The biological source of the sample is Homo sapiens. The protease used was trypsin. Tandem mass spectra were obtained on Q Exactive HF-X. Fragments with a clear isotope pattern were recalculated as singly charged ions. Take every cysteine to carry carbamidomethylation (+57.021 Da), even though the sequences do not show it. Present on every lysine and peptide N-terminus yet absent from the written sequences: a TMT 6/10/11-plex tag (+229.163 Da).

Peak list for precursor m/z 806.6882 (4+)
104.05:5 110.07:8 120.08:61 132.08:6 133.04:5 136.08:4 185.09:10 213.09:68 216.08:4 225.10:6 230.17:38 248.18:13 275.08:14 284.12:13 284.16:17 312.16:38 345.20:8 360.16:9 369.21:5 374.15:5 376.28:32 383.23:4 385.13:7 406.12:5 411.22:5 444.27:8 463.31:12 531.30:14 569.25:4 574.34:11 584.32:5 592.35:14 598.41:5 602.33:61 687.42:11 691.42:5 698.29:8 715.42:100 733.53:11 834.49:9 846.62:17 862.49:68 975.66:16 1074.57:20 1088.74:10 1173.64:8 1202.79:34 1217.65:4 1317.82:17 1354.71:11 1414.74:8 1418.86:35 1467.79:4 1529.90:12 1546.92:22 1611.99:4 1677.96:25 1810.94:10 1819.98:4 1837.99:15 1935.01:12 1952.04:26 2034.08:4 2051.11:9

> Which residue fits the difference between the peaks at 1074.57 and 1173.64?
The gap amounts to 99.07; the matching residue is valine (V) at residue mass 99.07.

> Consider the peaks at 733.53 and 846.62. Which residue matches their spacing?
The distance between the peaks is 113.09, which fits the residue mass of leucine or isoleucine (L/I), 113.08.

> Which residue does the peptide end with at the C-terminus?
K, that is, lysine.

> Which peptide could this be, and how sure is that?
DVSALFPDVVNCMQTDNLELKK (prob. 0.99)

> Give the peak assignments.
376.28 [y(1)] | 733.53 [y(2)] | 846.62 [y(3)] | 975.66 [y(4)] | 1088.74 [y(5)] | 1202.79 [y(6)] | 1317.82 [y(7)] | 1418.86 [y(8)] | 1546.92 [y(9)] | 1677.96 [y(10)] | 1837.99 [y(11)] | 1952.04 [y(12)] | 2051.11 [y(13)] | 345.20 [b(1)] | 444.27 [b(2)] | 531.30 [b(3)] | 602.33 [b(4)] | 715.42 [b(5)] | 862.49 [b(6)] | 1074.57 [b(8)] | 1173.64 [b(9)] | 1529.90 [y(9)-NH3] | 1819.98 [y(11)-H2O] | 1935.01 [y(12)-NH3] | 2034.08 [y(13)-NH3] | 584.32 [b(4)-H2O] | 574.34 [a(4)] | 687.42 [a(5)] | 834.49 [a(6)] | 185.09 [internal-PD-CO] | 213.09 [internal-PD] | 275.08 [internal-NC] | 312.16 [internal-PDV] | 360.16 [internal-FPD] | 374.15 [internal-VNC] | 406.12 [internal-NCM] | 411.22 [internal-PDVV] | 104.05 [immonium M] | 120.08 [immonium F] | 133.04 [immonium C(cam)] | 230.17 [tag ion]

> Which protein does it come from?
AP-1 complex subunit beta-1 (AP1B1, Q10567), residues 46 to 67.

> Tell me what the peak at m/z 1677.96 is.
You are looking at y(10) at m/z 1677.96, which corresponds to the last 10 residues (MQTDNLELKK), charge 1+.

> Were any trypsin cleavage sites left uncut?
1: after K21.